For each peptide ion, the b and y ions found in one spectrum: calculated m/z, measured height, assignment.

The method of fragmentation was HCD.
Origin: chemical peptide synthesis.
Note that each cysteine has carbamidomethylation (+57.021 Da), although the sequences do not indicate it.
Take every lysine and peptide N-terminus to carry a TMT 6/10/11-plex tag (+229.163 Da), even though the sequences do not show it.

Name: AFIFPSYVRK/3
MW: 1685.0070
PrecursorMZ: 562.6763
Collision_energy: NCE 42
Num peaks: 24
266.692 30 y2 2+
301.207 549 b1
316.226 40 y3 2+
376.276 490 y1
397.758 40 y4 2+
441.274 10 y5 2+
448.276 999 b2
489.800 220 y6 2+
532.377 40 y2
561.360 909 b3
563.335 330 y7 2+
619.877 110 y8 2+
631.445 20 y3
655.877 40 b9 2+
693.411 160 y9 2+
708.428 509 b4
794.509 20 y4
881.541 50 y5
892.513 80 b6
978.593 350 y6
1055.576 20 b7
1125.662 170 y7
1154.645 20 b8
1238.746 50 y8

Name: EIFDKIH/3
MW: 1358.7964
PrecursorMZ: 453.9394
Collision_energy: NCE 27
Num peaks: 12
156.077 839 y1
269.161 70 y2
313.713 90 y3 2+
359.213 40 b1
371.226 20 y4 2+
444.761 10 y5 2+
472.297 80 b2
501.303 20 y6 2+
546.329 709 b5 2+
602.871 999 b6 2+
619.365 20 b3
734.392 80 b4

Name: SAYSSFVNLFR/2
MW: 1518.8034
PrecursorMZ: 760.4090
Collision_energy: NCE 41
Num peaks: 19
175.119 999 y1
317.202 589 b1
322.187 210 y2
388.239 509 b2
435.271 140 y3
549.314 130 y4
551.303 370 b3
638.335 350 b4
648.383 90 y5
725.367 909 b5
795.451 80 y6
872.435 779 b6
882.483 130 y7
969.515 210 y8
971.504 280 b7
1085.547 310 b8
1132.579 160 y9
1198.631 30 b9
1203.616 170 y10

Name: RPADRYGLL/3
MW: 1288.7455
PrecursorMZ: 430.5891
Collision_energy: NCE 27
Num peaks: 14
132.102 999 y1
193.639 527 b1 2+
245.186 139 y2
277.684 55 b3 2+
335.198 777 b4 2+
386.271 139 b1
413.248 166 b5 2+
452.748 139 y8 2+
465.271 28 y4
523.291 55 b7 2+
579.833 166 b8 2+
621.372 305 y5
736.399 83 y6
904.489 194 y8